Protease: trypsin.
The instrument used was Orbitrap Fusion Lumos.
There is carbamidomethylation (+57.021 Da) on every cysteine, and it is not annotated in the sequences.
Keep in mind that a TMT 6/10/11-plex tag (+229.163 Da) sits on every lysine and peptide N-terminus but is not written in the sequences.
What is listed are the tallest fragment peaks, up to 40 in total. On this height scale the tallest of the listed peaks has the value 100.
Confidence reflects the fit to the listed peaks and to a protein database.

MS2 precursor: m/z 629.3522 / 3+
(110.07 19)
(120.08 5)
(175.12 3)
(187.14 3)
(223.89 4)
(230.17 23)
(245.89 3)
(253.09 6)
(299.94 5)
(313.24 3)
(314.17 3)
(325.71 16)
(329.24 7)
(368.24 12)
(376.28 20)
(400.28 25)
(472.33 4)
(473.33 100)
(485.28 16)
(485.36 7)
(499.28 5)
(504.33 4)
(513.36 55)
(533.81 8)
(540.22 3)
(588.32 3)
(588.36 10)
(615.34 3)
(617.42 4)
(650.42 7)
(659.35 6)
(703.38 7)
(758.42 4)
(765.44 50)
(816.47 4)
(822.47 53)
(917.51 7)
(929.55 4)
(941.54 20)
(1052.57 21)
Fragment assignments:
* 376.28 = y1
* 473.33 = y2
* 588.36 = y3
* 703.38 = y4
* 816.47 = y5
* 917.51 = y6
* 329.24 = b1
* 400.28 = b2
* 513.36 = b3
* 650.42 = b4
* 325.71 = b4(2+)
* 765.44 = b5
* 822.47 = b6
* 1052.57 = b8-H2O
* 485.36 = a3
* 253.09 = int HD
* 110.07 = imm(H)
* 120.08 = imm(F)
* 230.17 = cleaved tag
Possible sequences: {"VAIHDGFTLDDPK": "almost certain, 99%"}
Molecular formula: C80[13C]8H138N18[15N]2O25 | Theoretical neutral mass: 1885.0351 Da | Precursor mass error: -0.2 ppm | Bond coverage: 12 of 12 | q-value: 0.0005 | Residues the ladder does not order: none